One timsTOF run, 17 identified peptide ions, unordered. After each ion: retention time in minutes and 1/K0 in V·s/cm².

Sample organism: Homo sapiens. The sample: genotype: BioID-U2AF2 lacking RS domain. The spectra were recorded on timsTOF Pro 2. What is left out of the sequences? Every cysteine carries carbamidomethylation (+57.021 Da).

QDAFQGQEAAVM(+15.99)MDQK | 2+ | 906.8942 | 52.5 min | 1.115
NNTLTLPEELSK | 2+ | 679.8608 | 63.2 min | 0.998
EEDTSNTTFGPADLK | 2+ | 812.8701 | 56.7 min | 1.066
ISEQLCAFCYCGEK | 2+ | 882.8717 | 61.9 min | 1.092
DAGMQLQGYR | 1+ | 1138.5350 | 47.4 min | 1.420
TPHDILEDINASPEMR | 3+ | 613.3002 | 67.0 min | 0.893
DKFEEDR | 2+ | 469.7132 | 43.9 min | 0.833
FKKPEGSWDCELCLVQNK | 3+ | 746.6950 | 60.2 min | 0.925
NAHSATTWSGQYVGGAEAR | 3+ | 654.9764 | 43.0 min | 0.900
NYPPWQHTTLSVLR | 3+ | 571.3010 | 66.5 min | 0.816
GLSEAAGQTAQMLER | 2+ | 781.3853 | 62.1 min | 1.039
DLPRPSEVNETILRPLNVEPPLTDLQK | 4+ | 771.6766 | 87.3 min | 0.864
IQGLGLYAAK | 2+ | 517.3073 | 56.9 min | 0.900
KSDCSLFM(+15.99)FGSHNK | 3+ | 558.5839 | 44.4 min | 0.870
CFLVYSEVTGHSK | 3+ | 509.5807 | 58.3 min | 0.840
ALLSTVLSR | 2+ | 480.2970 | 63.8 min | 0.858
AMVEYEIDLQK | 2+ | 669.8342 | 63.9 min | 1.008